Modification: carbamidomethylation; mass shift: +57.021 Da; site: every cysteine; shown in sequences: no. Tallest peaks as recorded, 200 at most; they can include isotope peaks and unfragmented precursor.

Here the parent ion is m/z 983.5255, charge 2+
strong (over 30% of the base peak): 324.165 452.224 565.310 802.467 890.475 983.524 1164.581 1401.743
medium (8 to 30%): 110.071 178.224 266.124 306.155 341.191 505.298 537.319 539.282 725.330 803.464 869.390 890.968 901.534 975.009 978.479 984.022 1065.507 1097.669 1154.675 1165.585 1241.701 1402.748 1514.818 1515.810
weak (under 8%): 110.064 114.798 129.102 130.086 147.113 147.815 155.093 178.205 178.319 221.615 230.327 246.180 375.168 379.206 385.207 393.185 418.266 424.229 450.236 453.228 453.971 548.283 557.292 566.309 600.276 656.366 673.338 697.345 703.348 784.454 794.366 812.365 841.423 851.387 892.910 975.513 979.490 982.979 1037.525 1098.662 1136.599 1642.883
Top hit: SVHQICSGPVVPSLSTAVK
Conf.: almost certain
Runners-up: none in contention
Elemental formula: C85H144N24O27S | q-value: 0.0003 | Neutral mass: 1965.036 Da
Labelled peaks:
110.071: imm(H)
129.102: y1-H2O+
130.086: y1-NH3+
147.113: y1+
246.180: y2+
266.124: HQ internal
306.155: b3-H2O+
324.165: b3+
379.206: HQI internal
385.207: PSLS internal
418.266: y4+
424.229: a4+
452.224: b4+
453.228: b4+ isotope
505.298: y5+
537.319: a5+
548.283: b5-NH3+
557.292: PSLSTA internal
565.310: b5+
566.309: b5+ isotope
697.345: a6+
725.330: b6+
784.454: y8-H2O+
794.366: b7-H2O+
802.467: y8+
803.464: y8+ isotope
812.365: b7+
851.387: b8-H2O+
869.390: b8+
890.475: y17++
890.968: y17++ isotope
901.534: y9+
975.009: p-NH3++
975.513: p-NH3++ isotope
983.524: p++
984.022: p++ isotope
1037.525: a10+
1065.507: b10+
1097.669: y11+
1098.662: y11+ isotope
1136.599: a11+
1154.675: y12+
1164.581: b11+
1165.585: b11+ isotope
1241.701: y13+
1401.743: y14+
1402.748: y14+ isotope
1514.818: y15+
1515.810: y15+ isotope
1642.883: y16+

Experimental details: Experimental condition: run type: standard; material: synthetic tryptic peptide pool. Acquired on Orbitrap Fusion ETD with HCD. No biological sample was used; the peptides were synthesised.